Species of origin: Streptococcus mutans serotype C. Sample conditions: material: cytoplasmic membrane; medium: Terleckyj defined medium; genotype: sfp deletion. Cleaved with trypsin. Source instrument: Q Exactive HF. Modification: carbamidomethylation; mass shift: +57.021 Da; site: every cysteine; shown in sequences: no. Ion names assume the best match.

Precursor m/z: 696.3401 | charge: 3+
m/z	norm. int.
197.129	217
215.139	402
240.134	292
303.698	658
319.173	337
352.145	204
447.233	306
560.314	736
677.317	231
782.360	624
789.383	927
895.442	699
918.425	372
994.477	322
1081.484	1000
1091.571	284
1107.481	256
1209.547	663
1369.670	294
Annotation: 319.173: y3 | 447.233: y4 | 560.314: y5 | 789.383: y7 | 918.425: y8 | 1081.484: y9 | 1209.547: y10 | 994.477: y17^2+ | 240.134: b3-18
Leading candidate: VGTSYLEKQYENDLQGSR (confidence 0.90)
Elemental formula: C89H139N25O33
Mass error: +0.8 ppm
Explained intensity: 56%
Cleavages seen: 8 of 17
Source protein: Penicillin-binding protein PBP2B (pbp2b, A0AAX1JZC5)
Location: 273-290
Taxon: Streptococcus mutans
Stretches of unproven order: G2-K8, N12-D13, G16-R18